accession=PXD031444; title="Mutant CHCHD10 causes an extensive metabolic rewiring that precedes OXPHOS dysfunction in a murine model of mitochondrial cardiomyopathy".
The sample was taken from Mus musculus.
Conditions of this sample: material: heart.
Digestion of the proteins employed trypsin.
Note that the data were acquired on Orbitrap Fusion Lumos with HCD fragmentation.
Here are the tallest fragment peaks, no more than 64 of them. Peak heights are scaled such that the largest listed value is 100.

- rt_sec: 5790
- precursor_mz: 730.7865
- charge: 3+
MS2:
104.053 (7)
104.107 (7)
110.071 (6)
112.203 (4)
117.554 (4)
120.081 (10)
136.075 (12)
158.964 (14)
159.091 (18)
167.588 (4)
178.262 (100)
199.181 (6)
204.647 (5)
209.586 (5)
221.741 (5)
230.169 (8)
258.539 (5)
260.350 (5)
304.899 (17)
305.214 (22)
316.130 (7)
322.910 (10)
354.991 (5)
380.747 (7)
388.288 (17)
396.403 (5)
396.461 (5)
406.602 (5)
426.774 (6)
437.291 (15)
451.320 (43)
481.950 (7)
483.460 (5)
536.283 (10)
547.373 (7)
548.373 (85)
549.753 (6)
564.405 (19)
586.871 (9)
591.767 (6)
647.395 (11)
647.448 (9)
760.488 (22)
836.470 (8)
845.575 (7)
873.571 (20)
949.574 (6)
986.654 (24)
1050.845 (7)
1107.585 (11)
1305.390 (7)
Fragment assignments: 451.320: y1, 548.373: y2, 647.448: y3, 760.488: b4, 380.747: b4++, 873.571: b5, 437.291: b5++, 986.654: b6, 586.871: b7++, 845.575: a5, 159.091: imm(W), 305.214: intact tag
Top candidate: K(+304.21)VDLIIWEIEVPK(+304.21), 65% / (+304.21)-KVDLIIWEIEVPK(+304.21), 35%
Localization is not certain.
Protein match: A-kinase anchor protein 1, mitochondrial (Akap1, O08715)
Location: 558-570